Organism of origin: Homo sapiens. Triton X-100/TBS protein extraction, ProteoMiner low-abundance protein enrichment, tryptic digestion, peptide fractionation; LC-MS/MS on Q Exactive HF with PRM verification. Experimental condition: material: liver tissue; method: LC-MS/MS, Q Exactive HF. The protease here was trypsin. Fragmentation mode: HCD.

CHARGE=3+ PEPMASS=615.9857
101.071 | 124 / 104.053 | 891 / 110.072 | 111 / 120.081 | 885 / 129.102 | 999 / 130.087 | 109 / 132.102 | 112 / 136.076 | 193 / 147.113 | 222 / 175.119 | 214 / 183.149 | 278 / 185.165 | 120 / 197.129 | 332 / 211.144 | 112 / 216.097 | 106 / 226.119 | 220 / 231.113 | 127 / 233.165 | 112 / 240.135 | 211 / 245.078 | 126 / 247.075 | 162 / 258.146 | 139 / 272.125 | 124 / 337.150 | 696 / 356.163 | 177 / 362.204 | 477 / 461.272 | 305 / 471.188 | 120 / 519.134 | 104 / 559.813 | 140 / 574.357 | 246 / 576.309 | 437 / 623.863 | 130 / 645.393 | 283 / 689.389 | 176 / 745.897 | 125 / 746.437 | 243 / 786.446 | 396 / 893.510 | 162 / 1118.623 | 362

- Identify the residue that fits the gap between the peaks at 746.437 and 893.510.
  They sit 147.073 apart, and that matches phenylalanine (F) (residue mass 147.068).

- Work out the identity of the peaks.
  imm. Q 101.071
imm. M 104.053
imm. F 120.081
y1-H2O 129.102
y1-NH3 130.087
y1 147.113
a2 197.129
int SQ 216.097
int PQ 226.119
int DE 245.078
int MD 247.075
y2-NH3 258.146
b3 356.163
y3 362.204
y4 461.272
b4 471.188
y10(2+) 559.813
y5 574.357
y11(2+) 623.863
y6 645.393
y13(2+) 745.897
y7 746.437
y8 893.510
y10 1118.623

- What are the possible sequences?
  (-17.03)-QLMDEKPQFTALVSQK [0.99]

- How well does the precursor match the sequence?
  Against the calculated m/z of 615.9854, the error is +0.6 ppm.